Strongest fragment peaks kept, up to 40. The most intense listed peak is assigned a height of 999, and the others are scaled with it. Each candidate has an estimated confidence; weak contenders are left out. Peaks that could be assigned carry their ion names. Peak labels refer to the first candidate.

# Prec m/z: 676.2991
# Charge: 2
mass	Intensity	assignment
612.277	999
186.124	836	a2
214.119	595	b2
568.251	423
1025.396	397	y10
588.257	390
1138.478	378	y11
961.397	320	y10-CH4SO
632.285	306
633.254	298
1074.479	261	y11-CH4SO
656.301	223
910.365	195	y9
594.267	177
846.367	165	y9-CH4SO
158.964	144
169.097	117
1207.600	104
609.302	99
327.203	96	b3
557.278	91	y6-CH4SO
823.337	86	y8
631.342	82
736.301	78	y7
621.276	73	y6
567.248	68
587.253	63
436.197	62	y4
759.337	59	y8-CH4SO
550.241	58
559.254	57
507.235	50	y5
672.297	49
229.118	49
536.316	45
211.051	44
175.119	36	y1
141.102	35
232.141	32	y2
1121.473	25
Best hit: NVIDSSDNAGM(ox)GR - 0.99
Modifications: oxidation on M11; Molecular formula: C51H86N18O23S; Calculated mass: 1350.5834 Da; Error: +0.2 ppm; Matched intensity: 50%; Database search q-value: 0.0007; Protein's organism: Candidatus Nitrosocaldus; Neutral mass: 1350.584 Da; Specificity: one end was not made by the enzyme; Stretches of unproven order: N1-V2, G10-M11

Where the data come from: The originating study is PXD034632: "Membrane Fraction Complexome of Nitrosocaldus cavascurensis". The sample was prepared from Candidatus Nitrosocaldus cavascurensis. Conditions of this sample: material: cell membrane fraction; medium: freshwater medium with 1 mM ammonium chloride and 1 mM pyruvate; setting: bioreactor batch culture at 68 °C, pH 7.0; extract: n-dodecyl-beta-D-maltoside solubilized membrane proteins, blue-native PAGE gel bands. Digestion was done with trypsin. Run on Q Exactive HF. Fragments with a clear isotope pattern were recalculated as singly charged ions.